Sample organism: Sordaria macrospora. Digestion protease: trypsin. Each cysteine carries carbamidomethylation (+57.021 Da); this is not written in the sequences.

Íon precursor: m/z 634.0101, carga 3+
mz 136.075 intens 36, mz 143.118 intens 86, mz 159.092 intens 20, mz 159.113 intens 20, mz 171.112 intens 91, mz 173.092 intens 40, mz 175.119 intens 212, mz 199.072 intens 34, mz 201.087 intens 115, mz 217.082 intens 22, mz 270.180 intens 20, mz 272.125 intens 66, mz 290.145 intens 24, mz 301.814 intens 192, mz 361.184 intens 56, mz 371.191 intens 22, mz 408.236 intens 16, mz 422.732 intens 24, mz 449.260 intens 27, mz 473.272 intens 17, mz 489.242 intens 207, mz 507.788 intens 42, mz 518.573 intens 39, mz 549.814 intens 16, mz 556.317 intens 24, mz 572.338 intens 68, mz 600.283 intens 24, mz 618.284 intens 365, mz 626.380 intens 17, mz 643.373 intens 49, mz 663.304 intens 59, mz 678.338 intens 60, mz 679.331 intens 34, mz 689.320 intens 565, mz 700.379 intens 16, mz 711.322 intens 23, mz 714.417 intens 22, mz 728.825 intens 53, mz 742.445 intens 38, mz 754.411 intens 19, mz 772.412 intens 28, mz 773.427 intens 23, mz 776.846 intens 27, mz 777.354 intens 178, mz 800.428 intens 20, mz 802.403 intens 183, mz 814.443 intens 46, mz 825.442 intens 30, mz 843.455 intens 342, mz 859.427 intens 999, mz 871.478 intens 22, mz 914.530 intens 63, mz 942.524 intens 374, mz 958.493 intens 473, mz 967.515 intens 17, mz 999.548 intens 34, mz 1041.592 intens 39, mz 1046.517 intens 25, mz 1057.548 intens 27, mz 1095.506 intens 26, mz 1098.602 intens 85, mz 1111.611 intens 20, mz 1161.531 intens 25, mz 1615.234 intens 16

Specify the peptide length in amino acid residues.
A total of 18 residues.

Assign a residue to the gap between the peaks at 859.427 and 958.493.
Gap 99.066: valine (V), residue mass 99.068.

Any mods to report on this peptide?
No, none to report.

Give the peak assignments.
mz,ion
143.118,int VA-CO
171.112,int VA
173.092,int AE-CO
175.119,y1
199.072,int ES-H2O
201.087,int AE
217.082,int ES
270.180,int AVV
272.125,int AEA
290.145,y2
361.184,y3
371.191,int VAEA
473.272,b4
489.242,y4
549.814,b11(2+)
572.338,b5
618.284,y5
643.373,b6
689.320,y6
754.411,b7-H2O
772.412,b7
802.403,y7
825.442,b8-H2O
843.455,b8
859.427,y8
914.530,a9
942.524,b9
958.493,y9
1041.592,b10

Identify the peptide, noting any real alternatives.
  KKESVAEAVVGLAEQADR, probability 99%

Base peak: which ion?
The annotation at m/z 859.427 is y8, which stands for the last 8 residues (GLAEQADR), charge 1+.